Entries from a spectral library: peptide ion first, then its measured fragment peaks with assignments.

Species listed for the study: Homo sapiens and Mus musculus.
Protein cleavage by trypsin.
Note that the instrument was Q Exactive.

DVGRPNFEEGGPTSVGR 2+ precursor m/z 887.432
129.102  13
147.113  3
169.133  3
172.107  3
175.119  15 <y1>
187.107  6 <a2>
215.101  3 <b2>
228.169  3
232.140  3 <y2>
243.133  3
256.093  9
272.172  59
274.103  7
313.197  3 <y3-H2O>
317.217  3
400.230  3 <y4-H2O>
404.247  3
428.225  20 <b4>
446.259  4
484.322  3
491.280  4
542.305  3
545.269  3
559.344  3
638.350  3
673.821  9 <y13++>
694.302  4
704.323  3
713.356  3 <y8-NH3>
730.384  15 <y8>
780.880  4
829.915  100 <y16++>
847.907  3
852.427  3
857.403  3
858.518  9
859.401  8
860.526  4
865.415  8
869.474  11
870.455  22
872.416  3
878.435  12 <precursor-H2O++>
878.919  48 <precursor-NH3++>
900.948  6
901.448  8
915.431  5 <b8>
917.397  3
922.434  4
1044.470  10 <b9>
1057.545  3
1058.541  3
1135.531  3 <y11>
1158.508  4 <b11>
1191.466  3
1289.639  3
1329.691  3
1346.640  22 <y13>
1387.607  16
1529.733  4
1530.719  4
1542.728  3 <b15>
1599.719  4 <b16>
1617.764  4
Estimated probability: 0.99

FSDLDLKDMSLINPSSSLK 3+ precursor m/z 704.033
147.113  14 <y1>
155.081  9
159.091  17
169.133  7
171.113  10
173.128  7 <internal SL-CO>
175.119  17
183.113  15 <internal SL-H2O>
185.092  7 <internal PS>
187.144  9
199.108  7
199.180  10
200.103  8
200.139  17 <internal IN-CO>
201.123  15 <internal SL>
207.112  28 <a2>
228.134  13 <internal IN>
229.118  9 <internal DL>
235.107  19 <b2>
256.128  13
309.676  16 <y6++>
313.187  12
332.125  9 <b3-H2O>
344.145  9 <internal DLD>
349.671  9
350.135  17 <b3>
389.251  7
430.241  8
431.176  7 <internal SDLD>
434.262  9 <y4>
472.242  7 <internal DLKD>
485.756  21
521.294  11 <y5>
575.286  14
578.245  9 <b5>
618.345  100 <y6>
651.346  10
672.858  16
688.376  8
691.327  9 <b6>
694.875  7
710.391  7
715.365  7 <y7-NH3>
732.388  80 <y7>
739.428  10
743.355  10
802.441  19
845.473  36 <y8>
889.473  26
894.467  10
934.451  8 <b8>
958.568  8
962.534  17
963.533  21
982.006  8 <y18++>
1007.549  10
1045.591  11 <y10>
1106.631  8
1134.517  14 <b10-H2O>
1146.615  8
1152.523  18 <b10>
1247.609  11
1265.606  22 <b11>
1291.657  11 <y12>
Estimated probability: 0.99